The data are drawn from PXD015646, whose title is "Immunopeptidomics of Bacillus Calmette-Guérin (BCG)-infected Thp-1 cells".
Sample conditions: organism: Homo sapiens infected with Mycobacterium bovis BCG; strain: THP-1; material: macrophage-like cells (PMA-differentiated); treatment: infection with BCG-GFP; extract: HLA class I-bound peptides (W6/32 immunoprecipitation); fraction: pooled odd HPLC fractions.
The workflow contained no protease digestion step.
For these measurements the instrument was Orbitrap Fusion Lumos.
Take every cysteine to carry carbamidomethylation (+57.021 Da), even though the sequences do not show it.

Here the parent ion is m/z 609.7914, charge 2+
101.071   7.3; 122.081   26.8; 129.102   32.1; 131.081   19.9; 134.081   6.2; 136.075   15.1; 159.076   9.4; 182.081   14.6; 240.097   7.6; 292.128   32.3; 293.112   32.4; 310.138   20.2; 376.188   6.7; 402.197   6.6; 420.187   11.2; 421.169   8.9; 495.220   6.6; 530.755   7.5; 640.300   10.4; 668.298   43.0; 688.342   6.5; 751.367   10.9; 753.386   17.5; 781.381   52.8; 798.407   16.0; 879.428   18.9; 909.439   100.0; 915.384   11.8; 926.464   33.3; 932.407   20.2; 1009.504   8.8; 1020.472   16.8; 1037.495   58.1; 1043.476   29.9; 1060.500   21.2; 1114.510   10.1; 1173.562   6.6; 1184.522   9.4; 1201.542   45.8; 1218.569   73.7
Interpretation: SAKDEHLQQY - confident
PTMs: none
Chemical formula: C52H79N15O19
Precursor error: +0.5 ppm
Explained intensity: 75%
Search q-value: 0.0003
Source protein: FK506-binding protein 15 (FKBP15, Q5T1M5)
Annotation:
182.08 y1
310.14 y2
688.34 y5
932.41 y7
1060.50 y8
530.76 y8^2
159.08 b2
402.20 b4
668.30 b6
781.38 b7
909.44 b8
1037.50 b9
292.13 y2-H2O
293.11 y2-NH3
420.19 y3-H2O
421.17 y3-NH3
915.38 y7-NH3
1043.48 y8-NH3
1114.51 y9-NH3
1020.47 b9-NH3
131.08 a2
640.30 a6
753.39 a7
1009.50 a9
1218.57 p
495.22 int. DEHL
101.07 immonium Q
136.08 immonium Y